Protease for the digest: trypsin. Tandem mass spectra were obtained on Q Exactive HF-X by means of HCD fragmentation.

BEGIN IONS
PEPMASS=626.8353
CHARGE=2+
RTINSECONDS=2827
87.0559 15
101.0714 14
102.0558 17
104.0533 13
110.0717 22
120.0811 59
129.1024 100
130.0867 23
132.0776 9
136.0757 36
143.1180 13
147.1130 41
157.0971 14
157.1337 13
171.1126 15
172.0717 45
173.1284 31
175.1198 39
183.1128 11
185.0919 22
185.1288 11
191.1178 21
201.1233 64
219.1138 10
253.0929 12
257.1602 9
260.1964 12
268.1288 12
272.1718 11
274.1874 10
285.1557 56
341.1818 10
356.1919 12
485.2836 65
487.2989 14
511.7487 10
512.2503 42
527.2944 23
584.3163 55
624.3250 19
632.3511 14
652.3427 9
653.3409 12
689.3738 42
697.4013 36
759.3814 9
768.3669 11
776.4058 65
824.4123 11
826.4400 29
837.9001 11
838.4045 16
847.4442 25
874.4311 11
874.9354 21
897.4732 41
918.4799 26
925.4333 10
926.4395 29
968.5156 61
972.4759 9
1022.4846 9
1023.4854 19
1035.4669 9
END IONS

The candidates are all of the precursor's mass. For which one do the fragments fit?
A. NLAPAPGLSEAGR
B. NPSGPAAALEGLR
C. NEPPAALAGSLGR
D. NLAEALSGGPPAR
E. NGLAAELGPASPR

E fits best. How many b and y ions match? 1 for A, 1 for B, 1 for C, 1 for D and 11 for E.

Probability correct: 0.99
Ions assigned: 87.0559 [a1], 102.0558 [immonium E], 172.0717 [b2], 175.1198 [y1], 257.1602 [a3], 268.1288 [b3-NH3], 272.1718 [y2], 285.1557 [b3], 356.1919 [b4], 527.2944 [y5], 584.3163 [y6], 697.4013 [y7], 826.4400 [y8], 897.4732 [y9], 968.5156 [y10]